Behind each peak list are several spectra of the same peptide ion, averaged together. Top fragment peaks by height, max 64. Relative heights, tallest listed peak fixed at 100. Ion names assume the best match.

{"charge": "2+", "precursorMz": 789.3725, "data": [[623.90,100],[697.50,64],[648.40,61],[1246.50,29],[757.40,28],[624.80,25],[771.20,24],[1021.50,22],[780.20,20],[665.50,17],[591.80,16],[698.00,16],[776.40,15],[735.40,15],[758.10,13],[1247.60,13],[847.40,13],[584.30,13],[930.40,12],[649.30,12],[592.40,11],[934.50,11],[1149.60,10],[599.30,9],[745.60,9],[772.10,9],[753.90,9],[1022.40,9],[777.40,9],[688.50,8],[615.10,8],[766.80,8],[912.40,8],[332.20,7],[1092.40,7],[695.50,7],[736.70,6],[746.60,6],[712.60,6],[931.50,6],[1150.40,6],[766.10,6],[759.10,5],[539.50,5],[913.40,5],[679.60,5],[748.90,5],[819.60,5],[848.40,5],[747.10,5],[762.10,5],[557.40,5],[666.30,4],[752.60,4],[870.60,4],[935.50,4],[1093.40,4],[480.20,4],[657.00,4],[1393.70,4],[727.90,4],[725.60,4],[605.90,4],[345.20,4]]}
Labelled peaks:
m/z 332.20: b3
m/z 480.20: y4
m/z 557.40: b6
m/z 623.90: y13++
m/z 648.40: y6
m/z 649.30: y6 iso1
m/z 688.50: y14-H2O++
m/z 697.50: y14++
m/z 776.40: y7
m/z 777.40: y7 iso1
m/z 780.20: precursor-H2O++
m/z 847.40: y8
m/z 848.40: y8 iso1
m/z 912.40: b10-H2O
m/z 930.40: b10
m/z 931.50: b10 iso1
m/z 934.50: y9
m/z 935.50: y9 iso1
m/z 1021.50: y10
m/z 1022.40: y10 iso1
m/z 1092.40: y11
m/z 1093.40: y11 iso1
m/z 1149.60: y12
m/z 1150.40: y12 iso1
m/z 1246.50: y13
m/z 1247.60: y13 iso1
m/z 1393.70: y14
Candidate: SPFPGASSAQPAAM[Oxidation]SR, probability 0.99
Modifications: oxidation on M14
Elemental formula: C66H104N20O23S
Calculated mass: 1576.7304 Da
Matched intensity: 58%
Backbone bonds with an ion: 10 of 15
Protein's organism: Schizosaccharomyces pombe

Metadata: The biological material was derived from Schizosaccharomyces pombe. Fragmentation | CID. Fragment m/z values are accurate only to about 0.5.